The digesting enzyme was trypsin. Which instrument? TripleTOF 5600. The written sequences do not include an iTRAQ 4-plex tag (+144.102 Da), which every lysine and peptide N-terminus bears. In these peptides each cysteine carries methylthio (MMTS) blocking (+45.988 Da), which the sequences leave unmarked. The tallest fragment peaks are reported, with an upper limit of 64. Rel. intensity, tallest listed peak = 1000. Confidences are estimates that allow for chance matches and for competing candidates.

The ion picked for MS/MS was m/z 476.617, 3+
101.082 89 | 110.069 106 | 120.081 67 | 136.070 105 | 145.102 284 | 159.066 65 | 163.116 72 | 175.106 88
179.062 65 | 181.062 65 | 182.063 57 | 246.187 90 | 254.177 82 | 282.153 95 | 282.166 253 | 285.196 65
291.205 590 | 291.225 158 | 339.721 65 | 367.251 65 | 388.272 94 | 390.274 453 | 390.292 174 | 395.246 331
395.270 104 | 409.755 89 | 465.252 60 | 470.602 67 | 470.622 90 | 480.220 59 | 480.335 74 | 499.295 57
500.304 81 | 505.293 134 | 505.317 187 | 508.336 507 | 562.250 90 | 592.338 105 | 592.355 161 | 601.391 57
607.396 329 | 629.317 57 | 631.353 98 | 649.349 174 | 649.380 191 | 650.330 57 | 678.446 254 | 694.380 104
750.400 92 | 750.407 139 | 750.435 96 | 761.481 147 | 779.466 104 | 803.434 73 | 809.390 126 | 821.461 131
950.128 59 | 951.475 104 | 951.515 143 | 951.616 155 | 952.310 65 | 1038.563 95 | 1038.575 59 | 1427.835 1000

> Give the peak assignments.
390.274: y2; 505.317: y3; 592.338: y4; 649.349: y5; 750.407: y6; 821.461: y7; 282.166: b1; 395.246: b2; 508.336: b3; 607.396: b4; 678.446: b5; 339.721: b5^2; 1038.575: b9; 631.353: y5-H2O; 803.434: y7-H2O; 761.481: b6-H2O; 409.755: b7-H2O^2; 254.177: a1; 367.251: a2; 480.335: a3; 470.622: precursor-H2O^3; 1427.835: precursor; 110.069: Imm-H

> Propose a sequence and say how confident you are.
HIIVATGSDVK
Assignment confidence: very high, 99%
Lower-ranked matches: n/a

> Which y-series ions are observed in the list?
y2, y3, y4, y5, y6 and y7.

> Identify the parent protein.
Dihydrolipoyl dehydrogenase 1, mitochondrial (LPD1, Q9M5K3), residues 179 to 189 (not unique: other genes encoding it, 3).